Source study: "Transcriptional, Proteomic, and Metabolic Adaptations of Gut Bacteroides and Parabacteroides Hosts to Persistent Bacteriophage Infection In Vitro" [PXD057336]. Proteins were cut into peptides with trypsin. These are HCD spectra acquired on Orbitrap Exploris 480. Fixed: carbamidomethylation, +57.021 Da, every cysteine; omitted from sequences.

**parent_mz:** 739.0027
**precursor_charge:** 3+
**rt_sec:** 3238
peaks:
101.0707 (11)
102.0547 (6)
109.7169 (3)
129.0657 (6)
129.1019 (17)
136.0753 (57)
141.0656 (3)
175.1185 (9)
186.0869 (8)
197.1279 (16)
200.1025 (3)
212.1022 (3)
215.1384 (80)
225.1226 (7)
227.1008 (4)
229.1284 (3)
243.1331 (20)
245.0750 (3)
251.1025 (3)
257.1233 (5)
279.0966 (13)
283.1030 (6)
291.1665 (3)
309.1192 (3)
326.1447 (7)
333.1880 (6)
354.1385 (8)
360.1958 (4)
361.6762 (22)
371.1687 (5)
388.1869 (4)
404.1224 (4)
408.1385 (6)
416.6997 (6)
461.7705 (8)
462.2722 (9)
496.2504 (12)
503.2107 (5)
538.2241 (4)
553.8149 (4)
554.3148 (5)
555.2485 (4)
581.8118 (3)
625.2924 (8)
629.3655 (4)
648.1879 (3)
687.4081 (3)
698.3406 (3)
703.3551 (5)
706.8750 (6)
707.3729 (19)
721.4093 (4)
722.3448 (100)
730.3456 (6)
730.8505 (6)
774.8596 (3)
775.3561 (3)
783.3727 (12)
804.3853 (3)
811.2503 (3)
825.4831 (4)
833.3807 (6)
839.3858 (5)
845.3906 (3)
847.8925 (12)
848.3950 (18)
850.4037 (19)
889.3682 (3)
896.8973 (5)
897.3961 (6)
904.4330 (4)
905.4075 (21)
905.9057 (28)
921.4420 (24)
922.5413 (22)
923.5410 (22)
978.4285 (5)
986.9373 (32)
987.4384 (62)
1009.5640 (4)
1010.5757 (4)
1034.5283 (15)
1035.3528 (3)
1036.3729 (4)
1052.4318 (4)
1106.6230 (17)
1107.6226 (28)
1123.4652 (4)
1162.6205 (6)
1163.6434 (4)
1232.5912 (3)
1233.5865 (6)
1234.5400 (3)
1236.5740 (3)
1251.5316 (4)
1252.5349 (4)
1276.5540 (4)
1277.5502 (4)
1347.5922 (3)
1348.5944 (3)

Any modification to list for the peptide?
No, none to report.

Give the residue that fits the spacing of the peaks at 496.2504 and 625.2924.
The interval measures 129.0420 and matches glutamate (E), residue mass 129.0426.

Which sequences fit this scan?
EIYDECNEKLAQPEYSAR (prob. 99%)

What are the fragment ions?
y1 175.12
y3 333.19
y4 496.25
y5 625.29
y6 722.34
y6++ 361.68
y7 850.40
y8 921.44
y9 1034.53
y10 1162.62
y10++ 581.81
y12++ 703.36
y13++ 783.37
y14++ 847.89
y15++ 905.41
y16++ 986.94
b2 243.13
y2-NH3 229.13
y7-NH3 833.38
y7-H2O++ 416.70
y13-NH3++ 774.86
y14-NH3++ 839.39
y15-NH3++ 896.90
y16-NH3++ 978.43
b2-H2O 225.12
b3-H2O 388.19
b4-H2O 503.21
b10-H2O 1276.55
b11-H2O 1347.59
a1 102.05
a2 215.14
int(AQ) 200.10
int(PE) 227.10
int(DE) 245.08
int(YS) 251.10
int(YD) 279.10
int(ECN) 404.12
int(YDE) 408.14
imm Q 101.07
imm Y 136.08
y13-NH3++ M+1 775.36
y14++ M+1 848.40
y15-NH3++ M+1 897.40
y15++ M+1 905.91
y16++ M+1 987.44
b10-H2O M+1 1277.55
b11-H2O M+1 1348.59
Likely also present: GGAANPSPPVGPALGSK, 2+, precursor 738.89. Ions: b3 186.09, b4 257.12, y3 291.17, b5 371.17, b7 555.25, y9 825.48, y11 1009.56, y12 1106.62